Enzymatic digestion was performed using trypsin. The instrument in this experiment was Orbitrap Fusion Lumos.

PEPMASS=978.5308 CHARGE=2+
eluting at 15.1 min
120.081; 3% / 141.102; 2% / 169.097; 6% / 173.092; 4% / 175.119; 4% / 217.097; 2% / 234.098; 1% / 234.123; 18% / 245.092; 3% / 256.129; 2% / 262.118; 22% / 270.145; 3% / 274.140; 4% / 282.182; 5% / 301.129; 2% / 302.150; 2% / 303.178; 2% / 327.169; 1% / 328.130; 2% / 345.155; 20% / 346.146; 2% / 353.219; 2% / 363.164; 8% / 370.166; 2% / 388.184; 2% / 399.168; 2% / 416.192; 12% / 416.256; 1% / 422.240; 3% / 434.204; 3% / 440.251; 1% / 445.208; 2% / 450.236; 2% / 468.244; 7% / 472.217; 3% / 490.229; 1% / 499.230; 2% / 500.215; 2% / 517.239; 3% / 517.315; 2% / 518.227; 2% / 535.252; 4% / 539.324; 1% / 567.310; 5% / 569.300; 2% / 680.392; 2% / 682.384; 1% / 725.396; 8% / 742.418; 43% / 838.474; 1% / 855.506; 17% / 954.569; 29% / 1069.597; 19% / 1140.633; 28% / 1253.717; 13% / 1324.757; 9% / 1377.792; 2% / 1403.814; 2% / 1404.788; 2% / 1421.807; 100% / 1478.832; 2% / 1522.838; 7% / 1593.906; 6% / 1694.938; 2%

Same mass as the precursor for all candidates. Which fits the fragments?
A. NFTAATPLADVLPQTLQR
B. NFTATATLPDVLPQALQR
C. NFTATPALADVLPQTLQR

The peptide is NFTATPALADVLPQTLQR (C). Totals of matched b and y ions: 16 for A, 11 for B and 19 for C.

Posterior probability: 99%
Interpreted peaks: immonium F at 120.08; PA-CO internal at 141.10; PA internal at 169.10; TA internal at 173.09; y1 at 175.12; a2 at 234.12; b2-NH3 at 245.09; TAT-H2O internal at 256.13; b2 at 262.12; ATP internal at 270.15; TAT internal at 274.14; PAL internal at 282.18; y2 at 303.18; b3-H2O at 345.16; PALA internal at 353.22; b3 at 363.16; b4-H2O at 416.19; y3 at 416.26; b4 at 434.20; LPQT internal at 440.25; PALAD internal at 468.24; b5-H2O at 517.24; y4 at 517.32; b5-NH3 at 518.23; b5 at 535.25; PALADV internal at 567.31; y6-NH3 at 725.40; y6 at 742.42; y7-NH3 at 838.47; y7 at 855.51; y8 at 954.57; y9 at 1069.60; y10 at 1140.63; y11 at 1253.72; y12 at 1324.76; y13-H2O at 1403.81; y13-NH3 at 1404.79; y13 at 1421.81; y14 at 1522.84; y15 at 1593.91; y16 at 1694.94